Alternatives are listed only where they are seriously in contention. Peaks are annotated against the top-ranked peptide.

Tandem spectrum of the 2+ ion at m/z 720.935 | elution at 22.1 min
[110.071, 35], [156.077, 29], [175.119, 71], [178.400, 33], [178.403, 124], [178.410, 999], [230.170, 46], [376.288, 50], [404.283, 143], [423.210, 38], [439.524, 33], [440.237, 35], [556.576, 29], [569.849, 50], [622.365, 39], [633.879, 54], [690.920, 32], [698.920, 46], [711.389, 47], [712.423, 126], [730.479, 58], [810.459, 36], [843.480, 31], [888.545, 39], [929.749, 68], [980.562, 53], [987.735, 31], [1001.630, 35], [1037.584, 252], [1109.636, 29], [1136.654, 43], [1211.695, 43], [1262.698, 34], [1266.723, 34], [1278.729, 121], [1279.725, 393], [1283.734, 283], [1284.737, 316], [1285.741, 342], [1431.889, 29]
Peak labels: 175.119 [y1], 440.237 [y3], 711.389 [y6], 810.459 [y7], 980.562 [y9], 1037.584 [y10], 404.283 [b1], 730.479 [b5], 888.545 [b7], 1001.630 [b8], 569.849 [b9++], 633.879 [b10++], 423.210 [y3-NH3], 376.288 [a1], 712.423 [precursor-NH3++], 110.071 [immonium H]
Peptide call: (+304.21)-VGGIVGTLHQR (firm)
Mods: a TMTpro tag on the N-terminus
Chemical formula: C57[13C]7H110N18[15N]2O17
Share of listed intensity explained: 26%
Source protein: Discoidin, CUB and LCCL domain-containing protein 2 (DCBLD2, Q96PD2)
Location: 626-636
Protein's organism: Homo sapiens
Cleavage: one end was not made by the enzyme

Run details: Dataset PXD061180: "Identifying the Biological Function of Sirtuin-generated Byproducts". The material is from Homo sapiens. Sample conditions: strain: HCT116; material: cell lysate; extract: soluble fraction after 48-58 °C heat gradient; multiplexed treatments: water control, O-acetyl-ADP-ribose, ADP-ribose, nicotinamide, NAD, AMP (1 mM each). Proteins were subjected to digestion with trypsin. Instrument: Orbitrap Fusion Lumos (fragmentation by HCD).